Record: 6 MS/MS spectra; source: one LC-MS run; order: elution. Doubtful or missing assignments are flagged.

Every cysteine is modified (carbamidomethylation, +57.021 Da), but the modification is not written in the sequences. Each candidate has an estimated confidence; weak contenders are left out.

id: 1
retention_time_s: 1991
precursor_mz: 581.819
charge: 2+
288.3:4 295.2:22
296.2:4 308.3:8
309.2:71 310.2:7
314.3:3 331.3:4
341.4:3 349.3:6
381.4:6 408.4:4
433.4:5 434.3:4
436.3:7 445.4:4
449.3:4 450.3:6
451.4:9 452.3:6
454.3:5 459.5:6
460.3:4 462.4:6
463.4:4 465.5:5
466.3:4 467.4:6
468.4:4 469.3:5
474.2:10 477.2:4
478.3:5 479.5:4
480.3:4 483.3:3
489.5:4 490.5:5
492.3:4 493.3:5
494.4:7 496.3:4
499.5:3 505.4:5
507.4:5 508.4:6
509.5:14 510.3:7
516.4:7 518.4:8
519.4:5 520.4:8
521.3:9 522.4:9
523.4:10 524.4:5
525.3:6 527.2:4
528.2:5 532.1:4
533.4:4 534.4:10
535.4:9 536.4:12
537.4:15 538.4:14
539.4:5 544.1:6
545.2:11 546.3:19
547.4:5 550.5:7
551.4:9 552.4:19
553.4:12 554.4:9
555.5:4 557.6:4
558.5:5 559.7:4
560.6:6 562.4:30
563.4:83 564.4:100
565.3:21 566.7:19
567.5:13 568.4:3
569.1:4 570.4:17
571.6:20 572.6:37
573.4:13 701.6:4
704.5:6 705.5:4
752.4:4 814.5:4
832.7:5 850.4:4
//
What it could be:
- SGADKEILTTK, probability 0.99
Modified residues: none | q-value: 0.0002 | Taxon: Homo sapiens
Annotation: y3 at 349.3 | y4 at 462.4 | y8²⁺ at 474.2 | prec-H2O²⁺ at 572.6 | y6 at 704.5

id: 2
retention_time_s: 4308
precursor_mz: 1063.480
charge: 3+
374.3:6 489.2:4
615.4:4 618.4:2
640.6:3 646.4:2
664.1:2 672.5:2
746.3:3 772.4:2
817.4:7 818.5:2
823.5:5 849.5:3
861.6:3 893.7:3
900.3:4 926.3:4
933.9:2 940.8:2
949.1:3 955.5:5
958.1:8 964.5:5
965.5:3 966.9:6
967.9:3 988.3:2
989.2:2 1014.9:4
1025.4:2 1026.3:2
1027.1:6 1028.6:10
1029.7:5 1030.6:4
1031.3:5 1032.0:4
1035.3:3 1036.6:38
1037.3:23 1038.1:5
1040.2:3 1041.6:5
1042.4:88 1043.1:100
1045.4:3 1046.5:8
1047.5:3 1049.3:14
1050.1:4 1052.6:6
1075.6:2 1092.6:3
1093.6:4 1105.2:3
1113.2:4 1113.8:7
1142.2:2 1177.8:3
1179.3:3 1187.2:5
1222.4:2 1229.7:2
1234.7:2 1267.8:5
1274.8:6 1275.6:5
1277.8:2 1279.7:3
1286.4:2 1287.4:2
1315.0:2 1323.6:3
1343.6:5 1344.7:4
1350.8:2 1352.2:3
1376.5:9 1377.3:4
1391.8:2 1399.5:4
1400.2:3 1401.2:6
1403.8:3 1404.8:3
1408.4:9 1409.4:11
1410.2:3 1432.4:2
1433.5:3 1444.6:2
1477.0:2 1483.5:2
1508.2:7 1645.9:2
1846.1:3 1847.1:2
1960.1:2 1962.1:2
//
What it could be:
- LLVSMCQGNRDENQSINHQM(+15.99)AQEDAQR, probability 0.99
Modified residues: oxidation on M20 | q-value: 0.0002 | Taxon: Homo sapiens
Annotation: y3 at 374.3 | y4 at 489.2 | y5 at 618.4 | y6 at 746.3 | y13²⁺ at 772.4 | y7 at 817.4 | y7 iso1 at 818.5 | y15²⁺ at 893.7 | y16²⁺ at 958.1 | y8 at 964.5 | y8 iso1 at 965.5 | b18²⁺ at 1049.3 | y9 at 1092.6 | y18²⁺ at 1093.6 | b19²⁺ at 1113.2 | y20²⁺ at 1179.3 | y10 at 1229.7 | b11 at 1274.8 | b11 iso1 at 1275.6 | y11 at 1343.6 | y11 iso1 at 1344.7 | b23²⁺ at 1350.8 | b12 at 1403.8 | b12 iso1 at 1404.8 | b24²⁺ at 1408.4 | y24²⁺ at 1432.4 | b14 at 1645.9 | b17 at 1960.1

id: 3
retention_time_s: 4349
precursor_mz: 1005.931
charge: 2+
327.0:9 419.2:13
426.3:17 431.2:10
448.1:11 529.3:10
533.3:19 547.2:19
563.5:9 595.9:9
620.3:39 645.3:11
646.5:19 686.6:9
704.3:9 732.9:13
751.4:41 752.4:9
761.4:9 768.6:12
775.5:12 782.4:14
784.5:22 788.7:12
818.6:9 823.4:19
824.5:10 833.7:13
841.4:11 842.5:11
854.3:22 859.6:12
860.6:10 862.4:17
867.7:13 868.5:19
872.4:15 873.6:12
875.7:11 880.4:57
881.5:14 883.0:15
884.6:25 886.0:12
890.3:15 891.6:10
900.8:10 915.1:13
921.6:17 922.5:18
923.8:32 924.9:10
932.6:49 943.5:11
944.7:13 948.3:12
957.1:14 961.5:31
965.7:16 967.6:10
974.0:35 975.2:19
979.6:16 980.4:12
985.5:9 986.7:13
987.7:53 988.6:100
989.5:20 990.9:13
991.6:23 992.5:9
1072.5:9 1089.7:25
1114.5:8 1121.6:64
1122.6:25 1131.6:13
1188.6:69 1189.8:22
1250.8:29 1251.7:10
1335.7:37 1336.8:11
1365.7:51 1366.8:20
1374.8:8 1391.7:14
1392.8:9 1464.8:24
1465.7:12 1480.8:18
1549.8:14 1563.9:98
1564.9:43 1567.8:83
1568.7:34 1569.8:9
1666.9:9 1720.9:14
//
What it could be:
- YHALCSQTQVM(+15.99)EVGNEE, probability 0.99
Modified residues: oxidation on M11 | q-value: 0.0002 | Taxon: Homo sapiens
Annotation: y4 at 448.1 | y5 at 547.2 | b5 at 645.3 | y7 at 823.4 | y7 iso1 at 824.5 | y8 at 922.5 | b16²⁺ at 932.6 | b8-H2O at 943.5 | b8 at 961.5 | b9-NH3 at 1072.5 | b9 at 1089.7 | b10 at 1188.6 | b10 iso1 at 1189.8 | b11 at 1335.7 | b11 iso1 at 1336.8 | b12 at 1464.8 | b12 iso1 at 1465.7 | b13 at 1563.9 | b13 iso1 at 1564.9

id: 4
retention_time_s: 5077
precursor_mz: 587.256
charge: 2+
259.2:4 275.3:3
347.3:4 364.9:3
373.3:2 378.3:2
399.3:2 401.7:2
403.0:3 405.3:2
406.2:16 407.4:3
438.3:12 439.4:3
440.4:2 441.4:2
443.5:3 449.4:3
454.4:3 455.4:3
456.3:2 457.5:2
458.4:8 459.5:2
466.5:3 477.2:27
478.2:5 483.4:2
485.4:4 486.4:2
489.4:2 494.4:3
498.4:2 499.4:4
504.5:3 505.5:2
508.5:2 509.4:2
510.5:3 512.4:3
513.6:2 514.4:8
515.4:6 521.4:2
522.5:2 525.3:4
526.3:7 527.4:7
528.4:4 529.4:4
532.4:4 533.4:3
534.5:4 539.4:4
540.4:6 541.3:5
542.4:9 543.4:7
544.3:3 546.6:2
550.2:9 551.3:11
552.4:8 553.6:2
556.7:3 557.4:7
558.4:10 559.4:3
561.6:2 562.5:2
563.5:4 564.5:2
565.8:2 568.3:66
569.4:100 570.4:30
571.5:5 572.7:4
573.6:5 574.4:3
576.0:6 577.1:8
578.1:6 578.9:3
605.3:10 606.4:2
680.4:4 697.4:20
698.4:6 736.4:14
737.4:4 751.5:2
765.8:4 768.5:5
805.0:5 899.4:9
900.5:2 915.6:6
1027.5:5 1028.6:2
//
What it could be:
- (-17.03)-QM(+15.99)FAQMYQK, probability 0.99
Modified residues: cyclisation to pyroglutamate on the N-terminus and oxidation on M2 | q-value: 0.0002 | Taxon: Homo sapiens
Annotation: b2 at 259.2 | y2 at 275.3 | a3 at 378.3 | b3 at 406.2 | b3 iso1 at 407.4 | y3 at 438.3 | y3 iso1 at 439.4 | b4 at 477.2 | b4 iso1 at 478.2 | y4-H2O at 551.3 | y4 at 569.4 | y4 iso1 at 570.4 | b5 at 605.3 | b5 iso1 at 606.4 | y5-NH3 at 680.4 | y5 at 697.4 | y5 iso1 at 698.4 | b6 at 736.4 | b6 iso1 at 737.4 | y6 at 768.5 | b7 at 899.4 | b7 iso1 at 900.5 | b8 at 1027.5 | b8 iso1 at 1028.6

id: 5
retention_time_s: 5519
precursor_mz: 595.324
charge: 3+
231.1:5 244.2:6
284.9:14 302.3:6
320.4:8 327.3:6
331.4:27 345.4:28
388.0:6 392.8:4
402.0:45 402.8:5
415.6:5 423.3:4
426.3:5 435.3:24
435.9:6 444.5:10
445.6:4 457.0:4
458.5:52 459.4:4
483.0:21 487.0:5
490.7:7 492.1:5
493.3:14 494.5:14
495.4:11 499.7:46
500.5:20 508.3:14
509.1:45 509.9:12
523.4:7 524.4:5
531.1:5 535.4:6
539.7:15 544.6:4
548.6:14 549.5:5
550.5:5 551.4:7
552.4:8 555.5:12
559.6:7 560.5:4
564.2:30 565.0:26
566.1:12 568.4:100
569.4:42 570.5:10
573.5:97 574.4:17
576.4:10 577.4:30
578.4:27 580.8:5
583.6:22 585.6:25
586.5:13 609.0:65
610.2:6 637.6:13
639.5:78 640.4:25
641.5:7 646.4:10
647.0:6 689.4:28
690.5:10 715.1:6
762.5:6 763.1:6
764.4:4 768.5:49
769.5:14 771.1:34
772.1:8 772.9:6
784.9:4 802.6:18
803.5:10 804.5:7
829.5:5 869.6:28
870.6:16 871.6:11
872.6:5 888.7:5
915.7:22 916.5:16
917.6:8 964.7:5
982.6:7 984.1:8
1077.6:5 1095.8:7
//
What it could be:
- LGAYYVTGKGGLTQDLK, probability 0.95
Modified residues: none | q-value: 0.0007 | Taxon: Homo sapiens
Annotation: y10²⁺ at 509.1 | b5 at 568.4 | b5 iso1 at 569.4 | y12²⁺ at 609.0 | b7 at 768.5 | b7 iso1 at 769.5

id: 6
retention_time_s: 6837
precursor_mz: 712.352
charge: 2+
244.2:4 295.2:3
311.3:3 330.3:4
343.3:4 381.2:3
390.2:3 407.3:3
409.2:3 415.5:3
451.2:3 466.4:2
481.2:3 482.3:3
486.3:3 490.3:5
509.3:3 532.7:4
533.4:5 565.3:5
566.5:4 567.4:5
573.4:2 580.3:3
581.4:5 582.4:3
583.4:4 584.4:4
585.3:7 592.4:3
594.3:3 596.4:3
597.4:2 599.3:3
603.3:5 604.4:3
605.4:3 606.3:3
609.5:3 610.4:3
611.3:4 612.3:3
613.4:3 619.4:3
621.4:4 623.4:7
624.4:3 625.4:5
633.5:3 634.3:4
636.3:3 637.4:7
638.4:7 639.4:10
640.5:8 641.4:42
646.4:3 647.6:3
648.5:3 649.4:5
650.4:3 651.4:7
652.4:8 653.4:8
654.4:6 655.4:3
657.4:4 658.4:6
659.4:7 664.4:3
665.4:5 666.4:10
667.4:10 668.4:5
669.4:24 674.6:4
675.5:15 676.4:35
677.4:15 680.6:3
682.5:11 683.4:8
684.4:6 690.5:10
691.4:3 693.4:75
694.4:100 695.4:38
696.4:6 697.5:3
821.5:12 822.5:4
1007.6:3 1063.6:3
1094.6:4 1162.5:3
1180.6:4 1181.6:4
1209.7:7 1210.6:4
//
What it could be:
- TIDSWMSIM(+15.99)VPK, probability 0.70
- TIDSWM(+15.99)SIMVPK, probability 0.20
The doubt is over which residue is modified.
Taxon: Homo sapiens
Annotation (first sequence): y2 at 244.2 | b3 at 330.3 | y3 at 343.3 | y4 at 490.3 | y6 at 690.5 | y6 iso1 at 691.4 | y7 or b7 at 821.5 | y8 at 1007.6 | b9-H2O at 1063.6 | y9 at 1094.6 | b10 at 1180.6 | b10 iso1 at 1181.6 | y10 at 1209.7 | y10 iso1 at 1210.6

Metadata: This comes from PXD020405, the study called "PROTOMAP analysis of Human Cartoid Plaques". Organism(s): Homo sapiens. Experimental condition: material: carotid atherosclerotic plaque tissue; clinical group: carotid atherosclerosis; method: SDS-PAGE in-gel tryptic digest, label-free LC-MS/MS; fraction: gel band 12. Proteins were proteolysed with trypsin. Fragment ions were generated by CID. Fragments were measured at unit resolution, so match them within 0.5 m/z.